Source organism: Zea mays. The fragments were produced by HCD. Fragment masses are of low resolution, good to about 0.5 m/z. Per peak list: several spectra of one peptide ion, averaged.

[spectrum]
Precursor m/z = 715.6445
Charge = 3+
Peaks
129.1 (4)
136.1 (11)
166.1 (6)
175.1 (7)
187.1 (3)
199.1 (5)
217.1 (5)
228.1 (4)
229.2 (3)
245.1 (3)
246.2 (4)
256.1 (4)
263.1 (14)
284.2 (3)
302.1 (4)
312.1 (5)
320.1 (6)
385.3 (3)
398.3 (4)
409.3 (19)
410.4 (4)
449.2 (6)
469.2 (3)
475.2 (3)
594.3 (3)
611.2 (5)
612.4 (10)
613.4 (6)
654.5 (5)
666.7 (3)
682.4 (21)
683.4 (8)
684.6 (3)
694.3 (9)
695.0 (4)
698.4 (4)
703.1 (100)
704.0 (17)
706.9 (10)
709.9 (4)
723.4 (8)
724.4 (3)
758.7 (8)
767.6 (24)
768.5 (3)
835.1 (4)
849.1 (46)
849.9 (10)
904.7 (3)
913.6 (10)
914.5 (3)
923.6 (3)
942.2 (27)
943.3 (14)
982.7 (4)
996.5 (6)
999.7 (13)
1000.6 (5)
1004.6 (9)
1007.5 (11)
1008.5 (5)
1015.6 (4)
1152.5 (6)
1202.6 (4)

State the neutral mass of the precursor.
2143.912 Da; that is (m/z − 1.00728) times 3.

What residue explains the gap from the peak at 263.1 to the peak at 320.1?
With a residue mass of 57.0, glycine (G) matches the gap of 57.0.

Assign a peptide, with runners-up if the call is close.
M[+15.9949]DGEYEPSGRPLDGTDYAR [0.99]

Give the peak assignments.
136.1 [Imm-Y], 175.1 [y1], 245.1 [b2-18], 246.2 [y2], 263.1 [b2], 302.1 [b3-18], 320.1 [b3], 409.3 [y3], 410.4 [y3+i], 449.2 [b4], 594.3 [b5-18], 612.4 [b5], 654.5 [y12(2+)], 682.4 [y6], 683.4 [y6+i], 694.3 [y13-17(2+) or y13-18(2+)], 703.1 [y13(2+)], 723.4 [b13-18(2+)], 767.6 [y14(2+)], 849.1 [y15(2+)], 913.6 [y16(2+)], 942.2 [y17(2+)], 999.7 [y18(2+)], 1007.5 [y9], 1008.5 [y9+i], 1202.6 [y11-18]

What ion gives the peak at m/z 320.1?
m/z 320.1 is assigned as b3, that is, the first 3 residues (MDG), charge 1+.

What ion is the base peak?
m/z: 703.1 | Ion: y13(2+) | Description: the last 13 residues (PSGRPLDGTDYAR), charge 2+

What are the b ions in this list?
b2, b3, b4 and b5.